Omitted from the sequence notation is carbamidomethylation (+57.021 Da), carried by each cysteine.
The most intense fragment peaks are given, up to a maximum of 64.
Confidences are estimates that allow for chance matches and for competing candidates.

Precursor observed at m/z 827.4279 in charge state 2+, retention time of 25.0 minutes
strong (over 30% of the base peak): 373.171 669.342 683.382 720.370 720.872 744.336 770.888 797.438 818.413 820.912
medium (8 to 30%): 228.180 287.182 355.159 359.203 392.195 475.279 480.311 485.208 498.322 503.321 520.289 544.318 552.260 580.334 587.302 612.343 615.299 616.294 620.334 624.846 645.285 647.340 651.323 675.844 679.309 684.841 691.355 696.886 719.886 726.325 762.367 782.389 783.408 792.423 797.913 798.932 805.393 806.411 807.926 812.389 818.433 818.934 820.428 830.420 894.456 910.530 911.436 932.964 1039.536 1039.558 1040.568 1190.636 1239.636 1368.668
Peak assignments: 373.171 TAEA internal | 392.195 PFF internal | 520.289 y_8²⁺ | 587.302 a_6 | 615.299 b_6 | 620.334 y_10²⁺ | 669.342 y_5 | 675.844 y_11-H2O²⁺ | 684.841 y_11²⁺ | 720.370 y_12²⁺ | 720.872 y_12²⁺ M+1 | 726.325 b_7-H2O | 744.336 b_7 | 762.367 y_13-NH3²⁺ | 770.888 y_13²⁺ | 797.438 y_6 | 818.433 prec-H2O²⁺ | 818.934 prec-NH3²⁺ | 910.530 y_7 | 1039.558 y_8 | 1040.568 y_8 M+1 | 1239.636 y_10 | 1368.668 y_11
Top hit: LTAEAEELKPFFMK
Est. probability: 99%
Calculated monoisotopic mass: 1652.8484 Da | Error: -4.3 ppm | Explained intensity: 47% | Bond coverage: 8 of 13 | Protein match: Sterol O-acyltransferase 1 (SOAT1, P35610) | Residues: 54-67 | Neutral mass: 1652.841 Da | Residues whose order the peaks leave open: A5-E6, P10-K14

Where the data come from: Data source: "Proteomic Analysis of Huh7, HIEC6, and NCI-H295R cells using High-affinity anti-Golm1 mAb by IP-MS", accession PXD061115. The biological source of the sample is Homo sapiens. The proteins were cleaved with trypsin. Instrument = Bruker Daltonics timsTOF series.